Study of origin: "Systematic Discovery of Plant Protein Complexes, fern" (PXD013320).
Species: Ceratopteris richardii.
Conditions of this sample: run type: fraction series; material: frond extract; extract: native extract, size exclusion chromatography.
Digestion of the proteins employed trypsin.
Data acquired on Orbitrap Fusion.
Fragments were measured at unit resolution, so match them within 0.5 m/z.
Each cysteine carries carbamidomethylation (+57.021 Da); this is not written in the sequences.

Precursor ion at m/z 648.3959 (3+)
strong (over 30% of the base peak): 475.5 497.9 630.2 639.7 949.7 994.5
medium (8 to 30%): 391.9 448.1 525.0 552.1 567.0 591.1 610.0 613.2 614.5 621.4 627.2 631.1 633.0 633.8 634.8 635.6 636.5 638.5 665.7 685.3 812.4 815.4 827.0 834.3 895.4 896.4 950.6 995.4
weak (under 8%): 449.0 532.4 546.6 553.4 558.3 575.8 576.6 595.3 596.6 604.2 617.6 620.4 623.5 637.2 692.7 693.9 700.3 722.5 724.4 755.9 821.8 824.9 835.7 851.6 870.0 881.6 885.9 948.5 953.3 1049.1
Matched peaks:
y9 949.7
y9²⁺ 475.5
y10²⁺ +V 525.0
y12²⁺ +PI 630.2
y13²⁺ +A 665.7
b5 614.5
b6 +A 685.3
b7²⁺ +P 391.9
b8 +I 895.4
b9 +V 994.5
b9²⁺ 497.9
y9+i 950.6
b9+i 995.4
ID: HEVTFAPIVPPIVLALVK [90%]
Matched intensity: 44%
Bond coverage: 5 of 17
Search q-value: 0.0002
Protein match: 4-coumarate--CoA ligase (KP509_33G041000, A0A8T2QPB9)
Residues: 283-300
Organism: Ceratopteris richardii
Order taken from the database: H1-F5, P10-K18